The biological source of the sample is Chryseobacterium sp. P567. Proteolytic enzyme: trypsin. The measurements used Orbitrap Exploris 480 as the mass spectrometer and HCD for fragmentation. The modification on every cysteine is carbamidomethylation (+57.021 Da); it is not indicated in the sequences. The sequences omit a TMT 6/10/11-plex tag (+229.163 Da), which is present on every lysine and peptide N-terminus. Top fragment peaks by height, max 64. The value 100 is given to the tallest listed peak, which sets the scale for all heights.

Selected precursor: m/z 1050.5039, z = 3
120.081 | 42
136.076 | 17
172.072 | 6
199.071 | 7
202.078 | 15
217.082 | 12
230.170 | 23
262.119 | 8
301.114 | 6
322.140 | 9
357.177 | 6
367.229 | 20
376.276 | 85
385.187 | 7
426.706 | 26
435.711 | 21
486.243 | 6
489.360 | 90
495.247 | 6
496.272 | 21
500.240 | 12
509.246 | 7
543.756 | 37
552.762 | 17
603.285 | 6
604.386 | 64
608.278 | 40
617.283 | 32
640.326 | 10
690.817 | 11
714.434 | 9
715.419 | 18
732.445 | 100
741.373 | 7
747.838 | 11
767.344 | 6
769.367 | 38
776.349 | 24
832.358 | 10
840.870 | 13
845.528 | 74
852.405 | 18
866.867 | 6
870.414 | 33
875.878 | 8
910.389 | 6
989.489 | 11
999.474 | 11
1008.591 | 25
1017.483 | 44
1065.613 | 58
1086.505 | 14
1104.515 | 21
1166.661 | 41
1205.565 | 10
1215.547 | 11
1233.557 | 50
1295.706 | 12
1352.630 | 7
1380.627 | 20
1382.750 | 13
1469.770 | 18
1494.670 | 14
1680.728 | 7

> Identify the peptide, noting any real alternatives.
HEGSETFSEFNGESSETGYIQDIK
Chance of being right: 0.99

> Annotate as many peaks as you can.
120.081: imm(F); 136.076: imm(Y); 172.072: NG internal; 199.071: SE-H2O internal; 217.082: SE internal; 230.170: whole tag; 262.119: FN internal; 301.114: NGE internal; 322.140: TGY internal; 357.177: IQD internal; 367.229: b(1); 376.276: y(1); 385.187: b(5)^2; 426.706: b(6)-H2O^2; 435.711: b(6)^2; 489.360: y(2); 496.272: b(2); 500.240: b(7)-H2O^2; 509.246: b(7)^2; 543.756: b(8)-H2O^2; 552.762: b(8)^2; 604.386: y(3); 608.278: b(9)-H2O^2; 617.283: b(9)^2; 640.326: b(4); 690.817: b(10)^2; 714.434: y(4)-H2O; 715.419: y(4)-NH3; 732.445: y(4); 741.373: a(5); 747.838: b(11)^2; 767.344: b(12)-H2O^2; 769.367: b(5); 776.349: b(12)^2; 832.358: b(13)-NH3^2; 840.870: b(13)^2; 845.528: y(5); 852.405: b(6)-H2O; 870.414: b(6); 875.878: b(14)-NH3^2; 989.489: a(7); 999.474: b(7)-H2O; 1008.591: y(6); 1017.483: b(7); 1065.613: y(7); 1086.505: b(8)-H2O; 1104.515: b(8); 1166.661: y(8); 1205.565: a(9); 1215.547: b(9)-H2O; 1233.557: b(9); 1295.706: y(9); 1352.630: a(10); 1380.627: b(10); 1469.770: y(11); 1494.670: b(11); 1680.728: b(13)

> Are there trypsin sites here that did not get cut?
No, none.

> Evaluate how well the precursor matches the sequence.
The error is +0.6 ppm, given a calculated m/z of 1050.5032.

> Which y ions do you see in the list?
y1, y2, y3, y4, y5, y6, y7, y8, y9 and y11.

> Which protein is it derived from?
Uncharacterized protein (EU348_15205, A0A411DQ22, Chryseobacterium indologenes), residues 31 to 54.